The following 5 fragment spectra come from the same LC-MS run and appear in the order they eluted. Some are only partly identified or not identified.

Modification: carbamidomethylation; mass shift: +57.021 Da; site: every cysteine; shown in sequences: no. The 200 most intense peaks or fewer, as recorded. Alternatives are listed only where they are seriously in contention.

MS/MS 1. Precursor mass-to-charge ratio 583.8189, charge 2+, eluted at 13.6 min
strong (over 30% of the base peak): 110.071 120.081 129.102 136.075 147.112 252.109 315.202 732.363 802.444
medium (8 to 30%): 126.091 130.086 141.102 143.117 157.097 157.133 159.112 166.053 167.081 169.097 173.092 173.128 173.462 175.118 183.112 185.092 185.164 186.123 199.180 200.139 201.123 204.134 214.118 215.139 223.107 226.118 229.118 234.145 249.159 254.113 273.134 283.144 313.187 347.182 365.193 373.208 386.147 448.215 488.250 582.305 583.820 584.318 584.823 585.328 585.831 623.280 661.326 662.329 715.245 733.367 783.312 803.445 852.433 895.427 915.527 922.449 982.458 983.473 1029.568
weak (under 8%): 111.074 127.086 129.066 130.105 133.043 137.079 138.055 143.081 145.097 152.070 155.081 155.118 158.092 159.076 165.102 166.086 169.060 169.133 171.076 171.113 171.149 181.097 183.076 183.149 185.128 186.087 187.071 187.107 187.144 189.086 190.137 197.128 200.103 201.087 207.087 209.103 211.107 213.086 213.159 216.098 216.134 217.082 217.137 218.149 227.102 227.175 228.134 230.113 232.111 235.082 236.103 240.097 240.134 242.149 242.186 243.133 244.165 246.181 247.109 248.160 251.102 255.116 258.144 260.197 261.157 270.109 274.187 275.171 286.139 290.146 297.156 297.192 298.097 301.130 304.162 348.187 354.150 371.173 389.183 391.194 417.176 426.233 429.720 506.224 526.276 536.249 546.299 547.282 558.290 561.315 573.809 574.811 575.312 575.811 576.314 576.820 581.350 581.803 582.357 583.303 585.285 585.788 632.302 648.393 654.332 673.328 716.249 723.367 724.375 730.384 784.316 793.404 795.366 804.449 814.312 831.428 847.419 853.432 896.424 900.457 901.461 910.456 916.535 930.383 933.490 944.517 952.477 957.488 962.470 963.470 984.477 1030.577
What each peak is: y1 +K 147.112; y2 +A 218.149; y3 +P 315.202; y7 802.444; y8 +L 915.527; y9 +N 1029.568; b2 +HN 252.109; b3 +L 365.193; b5 +PV 561.315; b7 +YQ 852.433; y1-H2O 129.102; y1-NH3 130.086; y2-H2O 200.139; y2-NH3 201.123; y3-H2O 297.192; y4-NH3 426.233; b2-NH3 235.082; b3-H2O 347.182; parent-H2O^2+ 574.811; parent^2+ 583.820; int QPA 297.156; int YQP 389.183; int VYQ 391.194; int PVYQ 488.250; immonium H 110.071; immonium Y 136.075; immonium H iso1 111.074; y1-H2O iso1 130.105; immonium Y iso1 137.079; b3-H2O iso1 348.187; parent-H2O^2+ iso1 575.312; parent-H2O^2+ iso2 575.811; parent-H2O^2+ iso3 576.314; parent^2+ iso1 584.318; y7 iso1 803.445; y7 iso2 804.449; b7 iso1 853.432; y8 iso1 916.535; y9 iso1 1030.577
ID: HNLPVYQPAK (strong)

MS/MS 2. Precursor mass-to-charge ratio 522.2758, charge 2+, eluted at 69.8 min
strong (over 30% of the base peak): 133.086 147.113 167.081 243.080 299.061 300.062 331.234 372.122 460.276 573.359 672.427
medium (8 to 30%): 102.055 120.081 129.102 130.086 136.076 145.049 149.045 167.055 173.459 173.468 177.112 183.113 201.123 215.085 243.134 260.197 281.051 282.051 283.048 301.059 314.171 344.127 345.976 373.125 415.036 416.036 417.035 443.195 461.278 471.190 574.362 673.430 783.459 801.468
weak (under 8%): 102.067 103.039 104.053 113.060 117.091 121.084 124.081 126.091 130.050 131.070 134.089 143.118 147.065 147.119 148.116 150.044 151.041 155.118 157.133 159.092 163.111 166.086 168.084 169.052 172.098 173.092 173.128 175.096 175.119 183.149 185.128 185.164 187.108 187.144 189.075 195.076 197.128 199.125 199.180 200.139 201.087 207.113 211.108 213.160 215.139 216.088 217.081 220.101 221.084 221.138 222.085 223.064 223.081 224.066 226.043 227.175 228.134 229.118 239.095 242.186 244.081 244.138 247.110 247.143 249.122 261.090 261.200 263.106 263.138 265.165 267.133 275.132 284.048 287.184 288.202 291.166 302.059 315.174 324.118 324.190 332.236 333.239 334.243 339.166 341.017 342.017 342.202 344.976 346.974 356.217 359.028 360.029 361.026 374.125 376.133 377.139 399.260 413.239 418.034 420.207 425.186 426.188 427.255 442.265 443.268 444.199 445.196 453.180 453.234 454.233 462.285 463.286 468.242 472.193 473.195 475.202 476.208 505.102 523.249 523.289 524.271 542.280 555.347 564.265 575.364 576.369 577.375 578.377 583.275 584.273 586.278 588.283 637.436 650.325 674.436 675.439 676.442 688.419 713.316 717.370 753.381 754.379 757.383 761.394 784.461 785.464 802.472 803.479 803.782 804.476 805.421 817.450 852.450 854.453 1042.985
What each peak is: no assignments
ID: unknown

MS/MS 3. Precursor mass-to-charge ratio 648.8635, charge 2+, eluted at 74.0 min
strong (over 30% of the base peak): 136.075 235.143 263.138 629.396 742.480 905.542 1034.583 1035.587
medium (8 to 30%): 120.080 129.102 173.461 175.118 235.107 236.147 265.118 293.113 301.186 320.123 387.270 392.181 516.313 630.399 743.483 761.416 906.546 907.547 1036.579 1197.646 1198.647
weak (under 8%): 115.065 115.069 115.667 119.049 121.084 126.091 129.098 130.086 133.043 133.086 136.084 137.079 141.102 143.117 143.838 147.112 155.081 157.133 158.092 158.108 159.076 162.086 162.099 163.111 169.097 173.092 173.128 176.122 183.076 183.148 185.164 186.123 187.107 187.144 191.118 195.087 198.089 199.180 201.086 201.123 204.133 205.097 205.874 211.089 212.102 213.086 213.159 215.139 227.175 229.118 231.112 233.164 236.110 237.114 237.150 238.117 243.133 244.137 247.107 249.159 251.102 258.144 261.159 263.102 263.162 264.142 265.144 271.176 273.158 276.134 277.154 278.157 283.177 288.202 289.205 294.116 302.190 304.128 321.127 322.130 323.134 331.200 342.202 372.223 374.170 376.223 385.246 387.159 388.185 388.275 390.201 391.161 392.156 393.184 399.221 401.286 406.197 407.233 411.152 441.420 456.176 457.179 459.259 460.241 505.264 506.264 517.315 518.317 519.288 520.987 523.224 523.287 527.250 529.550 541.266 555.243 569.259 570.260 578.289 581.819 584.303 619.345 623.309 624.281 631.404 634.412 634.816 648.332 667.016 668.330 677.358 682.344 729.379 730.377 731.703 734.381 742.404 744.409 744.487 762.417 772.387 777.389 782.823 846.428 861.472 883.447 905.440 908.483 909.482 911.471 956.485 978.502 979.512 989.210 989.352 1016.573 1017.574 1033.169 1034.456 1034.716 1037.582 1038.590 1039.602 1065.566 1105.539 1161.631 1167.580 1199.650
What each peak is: y1 +R 175.118; y2 +L 288.202; y3 +I 401.286; y4 +D 516.313; y8 1034.583; y9 +Y 1197.646; b2 +VY 263.138; b3 +I 376.223; y1-NH3 158.092; y2-NH3 271.176; y8-H2O 1016.573; a2 235.143; int IL-CO 199.180; int DI-CO 201.123; int LE-CO 215.139; int IL 227.175; int DI 229.118; int LE 243.133; int YI-CO 249.159; int YI 277.154; int DIL 342.202; int YLE-H2O 388.185; int YLE 406.197; immonium Y 136.075; immonium Y iso1 137.079; y1 iso1 176.122; a2 iso1 236.147; a2 iso2 237.150; int LE iso1 244.137; b2 iso1 264.142; b2 iso2 265.144; int YI iso1 278.157; y2 iso1 289.205; y4 iso1 517.315; y4 iso2 518.317; y8-H2O iso1 1017.574; y8 iso1 1035.587; y9 iso1 1198.647; y9 iso2 1199.650
ID: VYIYLEDILR (weak) / VYIYELDILR (very weak)

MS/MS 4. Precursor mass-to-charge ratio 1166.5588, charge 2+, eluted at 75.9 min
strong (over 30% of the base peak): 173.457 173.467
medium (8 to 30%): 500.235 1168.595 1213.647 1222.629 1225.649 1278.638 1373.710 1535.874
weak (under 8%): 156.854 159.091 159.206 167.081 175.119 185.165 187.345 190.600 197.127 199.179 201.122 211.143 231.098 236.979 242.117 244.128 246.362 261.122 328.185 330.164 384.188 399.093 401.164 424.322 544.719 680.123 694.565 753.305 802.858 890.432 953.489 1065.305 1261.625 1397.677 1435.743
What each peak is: no assignments
ID: none found

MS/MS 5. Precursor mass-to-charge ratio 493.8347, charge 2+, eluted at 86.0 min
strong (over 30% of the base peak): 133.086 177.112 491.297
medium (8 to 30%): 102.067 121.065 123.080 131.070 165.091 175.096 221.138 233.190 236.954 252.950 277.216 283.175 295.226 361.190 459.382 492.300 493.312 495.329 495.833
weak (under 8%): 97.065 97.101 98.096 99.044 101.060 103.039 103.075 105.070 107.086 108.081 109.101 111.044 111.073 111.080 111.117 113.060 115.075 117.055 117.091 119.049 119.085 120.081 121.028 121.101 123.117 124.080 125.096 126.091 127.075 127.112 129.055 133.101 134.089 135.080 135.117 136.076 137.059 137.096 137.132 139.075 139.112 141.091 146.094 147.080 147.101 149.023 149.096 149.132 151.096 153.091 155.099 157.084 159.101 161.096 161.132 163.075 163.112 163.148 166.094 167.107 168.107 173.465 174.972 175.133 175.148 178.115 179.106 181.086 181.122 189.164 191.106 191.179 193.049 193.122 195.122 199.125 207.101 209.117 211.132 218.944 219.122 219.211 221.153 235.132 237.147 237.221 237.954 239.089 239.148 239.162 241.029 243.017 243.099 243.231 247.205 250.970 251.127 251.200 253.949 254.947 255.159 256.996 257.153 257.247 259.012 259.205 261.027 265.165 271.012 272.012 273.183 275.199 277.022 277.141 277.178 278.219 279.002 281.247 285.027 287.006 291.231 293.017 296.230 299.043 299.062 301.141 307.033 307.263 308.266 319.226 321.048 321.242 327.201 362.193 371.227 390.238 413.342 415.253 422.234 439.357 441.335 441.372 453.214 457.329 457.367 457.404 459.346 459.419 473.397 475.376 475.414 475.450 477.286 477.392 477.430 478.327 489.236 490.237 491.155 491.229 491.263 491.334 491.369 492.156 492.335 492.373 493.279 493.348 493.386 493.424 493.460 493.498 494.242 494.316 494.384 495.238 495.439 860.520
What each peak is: no assignments
ID: no reliable match

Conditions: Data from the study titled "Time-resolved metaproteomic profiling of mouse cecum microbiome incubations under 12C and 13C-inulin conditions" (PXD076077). Digestion was done with trypsin. The mass spectrometer used was Orbitrap Fusion, with HCD as the fragmentation method.